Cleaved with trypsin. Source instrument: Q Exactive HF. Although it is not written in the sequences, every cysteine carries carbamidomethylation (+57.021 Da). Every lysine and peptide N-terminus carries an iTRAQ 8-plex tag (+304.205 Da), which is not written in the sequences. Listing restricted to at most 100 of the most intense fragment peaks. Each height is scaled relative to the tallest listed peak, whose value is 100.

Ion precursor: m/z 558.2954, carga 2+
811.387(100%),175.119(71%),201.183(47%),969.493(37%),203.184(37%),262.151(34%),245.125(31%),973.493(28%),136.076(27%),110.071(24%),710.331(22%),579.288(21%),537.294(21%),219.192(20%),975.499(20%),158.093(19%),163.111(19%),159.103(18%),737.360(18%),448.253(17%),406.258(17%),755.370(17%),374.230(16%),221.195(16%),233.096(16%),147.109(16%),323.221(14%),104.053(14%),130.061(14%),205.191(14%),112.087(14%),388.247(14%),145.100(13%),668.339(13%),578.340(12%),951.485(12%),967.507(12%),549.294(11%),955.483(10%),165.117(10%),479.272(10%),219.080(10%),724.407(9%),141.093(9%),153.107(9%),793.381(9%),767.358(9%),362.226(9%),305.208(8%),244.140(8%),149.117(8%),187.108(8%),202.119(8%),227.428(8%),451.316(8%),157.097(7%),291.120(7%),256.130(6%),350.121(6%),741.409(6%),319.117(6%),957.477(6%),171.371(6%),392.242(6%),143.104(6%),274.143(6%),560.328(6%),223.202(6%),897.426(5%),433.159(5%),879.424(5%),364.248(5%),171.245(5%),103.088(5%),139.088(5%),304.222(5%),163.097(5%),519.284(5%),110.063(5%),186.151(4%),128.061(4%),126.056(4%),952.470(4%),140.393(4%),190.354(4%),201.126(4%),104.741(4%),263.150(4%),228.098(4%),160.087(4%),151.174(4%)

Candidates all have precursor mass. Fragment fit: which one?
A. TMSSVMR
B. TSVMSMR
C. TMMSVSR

Choose C, TMMSVSR. A count of matched b and y ions gives 5 for A, 3 for B and 9 for C.

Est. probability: 99%
Ions assigned: 175.12 is y1, 262.15 is y2, 448.25 is y4, 579.29 is y5, 710.33 is y6, 406.26 is b1, 537.29 is b2, 668.34 is b3, 755.37 is b4, 158.09 is y1-NH3, 244.14 is y2-H2O, 245.13 is y2-NH3, 519.28 is b2-H2O, 737.36 is b4-H2O, 549.29 is precursor-H2O^2, 350.12 is int MMS, 104.05 is Imm-M, 112.09 is Imm-R-NH3